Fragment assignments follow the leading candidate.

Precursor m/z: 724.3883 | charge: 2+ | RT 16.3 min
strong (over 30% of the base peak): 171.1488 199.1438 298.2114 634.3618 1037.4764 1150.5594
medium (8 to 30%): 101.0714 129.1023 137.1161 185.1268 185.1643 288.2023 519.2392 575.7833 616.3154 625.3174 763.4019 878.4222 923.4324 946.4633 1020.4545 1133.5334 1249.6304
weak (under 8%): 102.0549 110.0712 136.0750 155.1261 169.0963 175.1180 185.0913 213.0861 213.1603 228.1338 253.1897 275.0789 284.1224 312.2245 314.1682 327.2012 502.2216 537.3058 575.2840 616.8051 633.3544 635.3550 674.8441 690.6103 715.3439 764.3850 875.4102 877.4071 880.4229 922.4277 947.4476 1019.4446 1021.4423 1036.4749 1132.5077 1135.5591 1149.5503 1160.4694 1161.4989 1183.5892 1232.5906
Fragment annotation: [(185.13, "y(1)"), (314.17, "y(2)"), (537.31, "y(4)"), (634.36, "y(5)"), (763.40, "y(6)"), (923.43, "y(7)"), (1037.48, "y(8)"), (519.24, "y(8)++"), (1150.56, "y(9)"), (575.78, "y(9)++"), (1249.63, "y(10)"), (625.32, "y(10)++"), (199.14, "b(2)"), (298.21, "b(3)"), (1020.45, "y(8)-NH3"), (1133.53, "y(9)-NH3"), (1232.59, "y(10)-NH3"), (616.32, "y(10)-H2O++"), (616.81, "y(10)-NH3++"), (171.15, "a(2)"), (185.09, "int PS"), (185.16, "int VL-CO"), (213.16, "int VL"), (228.13, "int LN"), (275.08, "int NC[Carbamidomethyl]"), (312.22, "int VVL"), (327.20, "int VLN"), (102.05, "imm(E)")]
Possible peptides:
* VVVLNC[Carbamidomethyl]EPSK[Label:13C(6)15N(2)]ER[Label:13C(6)15N(4)] | 99%
Backbone bonds with an ion: 9 of 11
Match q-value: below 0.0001
Species: Homo sapiens
Precursor neutral mass: 1446.762 Da
Order not shown by the fragments: S9-K10

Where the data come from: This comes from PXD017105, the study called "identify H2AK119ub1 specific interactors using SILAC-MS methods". The material is from Homo sapiens. Recorded for this sample: strain: HEK293T; material: nuclear extract pull-down; extract: mononucleosome pull-down, in-gel digest; bait: H2AK119ub1 mononucleosome and unmodified H2A mononucleosome mixed. The protease here was trypsin. Run on Q Exactive, fragmented with HCD.